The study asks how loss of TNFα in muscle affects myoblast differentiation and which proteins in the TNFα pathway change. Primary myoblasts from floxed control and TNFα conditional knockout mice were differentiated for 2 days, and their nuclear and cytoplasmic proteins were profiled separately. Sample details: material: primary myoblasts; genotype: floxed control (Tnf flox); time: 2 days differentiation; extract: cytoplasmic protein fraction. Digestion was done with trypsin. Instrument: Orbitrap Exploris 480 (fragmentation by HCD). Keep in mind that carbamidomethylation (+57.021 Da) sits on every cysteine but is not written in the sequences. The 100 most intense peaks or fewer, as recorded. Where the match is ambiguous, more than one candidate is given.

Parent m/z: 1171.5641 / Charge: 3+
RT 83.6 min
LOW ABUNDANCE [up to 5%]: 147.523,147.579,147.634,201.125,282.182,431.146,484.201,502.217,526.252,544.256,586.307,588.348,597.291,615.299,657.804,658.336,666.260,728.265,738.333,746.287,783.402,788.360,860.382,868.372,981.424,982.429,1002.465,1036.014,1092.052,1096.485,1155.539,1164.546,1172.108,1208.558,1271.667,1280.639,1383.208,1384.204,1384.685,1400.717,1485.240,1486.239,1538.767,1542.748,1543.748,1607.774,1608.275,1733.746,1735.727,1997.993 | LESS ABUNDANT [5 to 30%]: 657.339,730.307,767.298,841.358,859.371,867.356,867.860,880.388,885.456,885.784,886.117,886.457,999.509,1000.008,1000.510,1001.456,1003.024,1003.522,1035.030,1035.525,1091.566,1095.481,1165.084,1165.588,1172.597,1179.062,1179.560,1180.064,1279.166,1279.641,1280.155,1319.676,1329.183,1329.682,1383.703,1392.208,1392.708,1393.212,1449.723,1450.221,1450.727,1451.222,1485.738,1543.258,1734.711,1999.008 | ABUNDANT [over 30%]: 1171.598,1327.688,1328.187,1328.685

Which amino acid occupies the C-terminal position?
R, arginine.

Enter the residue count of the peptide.
33 residues in total.

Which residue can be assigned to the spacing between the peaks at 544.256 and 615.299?
The spacing comes out at 71.043. That corresponds to alanine (A), residue mass 71.037.

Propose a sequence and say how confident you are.
ISVEDADEPPMFLAPSYIHEVQENAAAGTVVGR
Confidence in the match: fairly high, 90%
Other possibilities: none

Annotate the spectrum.
y6 588.35; y13 1271.67; y14 +E 1400.72; y19 1997.99; y19(2+) 999.51; y20(2+) +A 1035.03; y21(2+) +L 1091.57; y22(2+) +F 1165.08; y24(2+) +PM 1279.17; y25(2+) +P 1327.69; y26(2+) +E 1392.21; y27(2+) +D 1449.72; y28(2+) +A 1485.24; y29(2+) +D 1542.75; b2 +IS 201.13; b5 +VED 544.26; b6 +A 615.30; b8 +DE 859.37; y26-H2O(2+) 1383.21; b3-H2O 282.18; b5-H2O 526.25; b6-H2O 597.29; b8-H2O 841.36; internal EDAD 431.15; internal PPMFL 586.31; b8 iso1 860.38; y19(2+) iso1 1000.01; y19(2+) iso2 1000.51; y20(2+) iso1 1035.53; y22(2+) iso1 1165.59; y25(2+) iso1 1328.19; y25(2+) iso2 1328.69; y25(2+) iso3 1329.18; y26-H2O(2+) iso1 1383.70; y26-H2O(2+) iso2 1384.20; y26(2+) iso1 1392.71; y26(2+) iso2 1393.21; y27(2+) iso1 1450.22; y27(2+) iso2 1450.73; y27(2+) iso3 1451.22; y28(2+) iso1 1485.74; y28(2+) iso2 1486.24; y29(2+) iso1 1543.26; y29(2+) iso2 1543.75; y19 iso1 1999.01

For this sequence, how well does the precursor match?
The error is -6.4 ppm relative to the theoretical m/z of 1171.5716.

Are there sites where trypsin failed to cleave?
No missed cleavages.

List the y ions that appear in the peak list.
y6, y13, y14, y19, y20, y21, y22, y24, y25, y26, y27, y28 and y29.